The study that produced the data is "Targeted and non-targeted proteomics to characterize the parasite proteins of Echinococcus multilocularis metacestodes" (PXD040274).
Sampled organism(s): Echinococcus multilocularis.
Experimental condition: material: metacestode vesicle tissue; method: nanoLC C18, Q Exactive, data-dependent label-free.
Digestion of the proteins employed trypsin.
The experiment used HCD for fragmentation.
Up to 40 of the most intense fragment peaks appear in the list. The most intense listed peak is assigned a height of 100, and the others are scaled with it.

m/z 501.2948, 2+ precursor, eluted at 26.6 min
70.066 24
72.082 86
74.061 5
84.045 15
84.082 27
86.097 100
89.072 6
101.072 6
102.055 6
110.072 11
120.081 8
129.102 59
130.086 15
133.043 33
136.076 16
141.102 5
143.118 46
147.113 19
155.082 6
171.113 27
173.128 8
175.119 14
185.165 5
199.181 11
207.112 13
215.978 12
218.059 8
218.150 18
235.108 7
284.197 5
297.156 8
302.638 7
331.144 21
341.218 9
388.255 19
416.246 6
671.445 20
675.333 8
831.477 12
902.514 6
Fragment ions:
- y1, 147.113
- y2, 218.150
- y4, 388.255
- y7, 671.445
- y8, 831.477
- y8++, 416.246
- y9, 902.514
- b2, 171.113
- b3, 331.144
- y1-H2O, 129.102
- y1-NH3, 130.086
- a2, 143.118
- int(C(+57.02)G), 218.059
- int(GII), 284.197
- int(GIIG), 341.218
- imm V, 72.082
- imm K-NH3, 84.082
- imm L/I, 86.097
- imm C(cam), 133.043
Peptide matches:
  VAC(+57.02)GIIGIAK, 0.99
Monoisotopic mass: 1000.5739 Da | Error: +1.1 ppm | Intensity explained: 73% | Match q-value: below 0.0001 | Taxon: Echinococcus multilocularis